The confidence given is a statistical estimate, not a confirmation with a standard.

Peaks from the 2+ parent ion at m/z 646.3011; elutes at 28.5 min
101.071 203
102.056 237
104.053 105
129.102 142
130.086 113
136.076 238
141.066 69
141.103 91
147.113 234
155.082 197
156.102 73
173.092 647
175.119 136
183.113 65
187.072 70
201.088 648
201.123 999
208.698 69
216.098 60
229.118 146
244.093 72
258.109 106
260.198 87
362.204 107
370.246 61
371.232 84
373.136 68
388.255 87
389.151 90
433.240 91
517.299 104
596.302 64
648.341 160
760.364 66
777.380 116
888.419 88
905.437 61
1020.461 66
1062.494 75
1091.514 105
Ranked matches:
* AEADQEMEQLK (almost certain, 99%)
Mods: none | Theoretical neutral mass: 1290.5762 Da | Order not fixed by the main ion series: A1-E2
Peaks accounted for: 201.088 b2 | 173.092 a2 | 102.056 Imm-E | 147.113 y1 | 101.071 Imm-Q | 648.341 y5 | 129.102 y1-H2O | 777.380 y6 | 130.086 y1-NH3 | 258.109 int(QE) | 1091.514 y9 | 104.053 Imm-M | 517.299 y4 | 389.151 int(QEM) | 888.419 y7-NH3 | 388.255 y3 | 260.198 y2 | 371.232 y3-NH3 | 244.093 int(DQ) | 187.072 int(AD) | 373.136 int(DQE) | 1020.461 y8 | 760.364 y6-NH3 | 370.246 y3-H2O | 905.437 y7 | 216.098 int(DQ-CO)

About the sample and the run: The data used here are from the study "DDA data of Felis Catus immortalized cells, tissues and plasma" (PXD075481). In terms of species, the sample is from Felis catus. Experimental condition: material: brain tissue; health: healthy. Proteolysis was carried out with trypsin. Mass spectrometer: Q Exactive HF. Fragmentation method: HCD.